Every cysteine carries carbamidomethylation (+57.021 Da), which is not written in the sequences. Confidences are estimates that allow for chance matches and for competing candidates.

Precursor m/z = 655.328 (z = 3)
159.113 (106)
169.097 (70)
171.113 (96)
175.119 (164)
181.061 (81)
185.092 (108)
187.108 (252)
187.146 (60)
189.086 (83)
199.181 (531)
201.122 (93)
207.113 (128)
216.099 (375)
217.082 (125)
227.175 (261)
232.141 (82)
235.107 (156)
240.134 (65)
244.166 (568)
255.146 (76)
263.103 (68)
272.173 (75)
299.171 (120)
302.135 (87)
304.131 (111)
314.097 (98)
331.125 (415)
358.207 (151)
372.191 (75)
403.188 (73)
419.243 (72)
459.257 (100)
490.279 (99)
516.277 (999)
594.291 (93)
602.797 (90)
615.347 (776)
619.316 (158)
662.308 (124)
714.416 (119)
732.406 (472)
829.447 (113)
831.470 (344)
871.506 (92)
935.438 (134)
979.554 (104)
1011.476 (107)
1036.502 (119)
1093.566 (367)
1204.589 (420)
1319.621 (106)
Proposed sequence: GLQASVSEFSEDVVGTNPK
Certainty: very high, 99%
Competing matches: none found
Mods: none; Elemental formula: C84H134N22O32; Theoretical neutral mass: 1962.9535 Da; Measured neutral mass: 1962.962 Da; Order not fixed by the main ion series: G1-L2, A4-E11, P18-K19
Ion assignments:
m/z 244.166: y2
m/z 358.207: y3
m/z 459.257: y4
m/z 516.277: y5
m/z 615.347: y6
m/z 714.416: y7
m/z 829.447: y8
m/z 171.113: b2
m/z 299.171: b3
m/z 372.191: internal VGTN
Likely also present: SQDFVIEAFPR, 2+, precursor 654.83. Ions: y1 175.119, b2 216.099, y2 272.173, b3 331.125, y3 419.243, y4 490.279, y5 619.316, y6 732.406, y7 831.470, y9 1093.566

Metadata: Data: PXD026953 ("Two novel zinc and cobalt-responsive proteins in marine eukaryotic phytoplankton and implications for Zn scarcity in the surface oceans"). The sample: organism: Thalassiosira pseudonana; strain: CCMP1335; material: whole cells; treatment: cobalt added (no zinc); time: log phase; medium: EDTA-buffered trace metal seawater medium. Digest: trypsin. Instrument used: Q Exactive.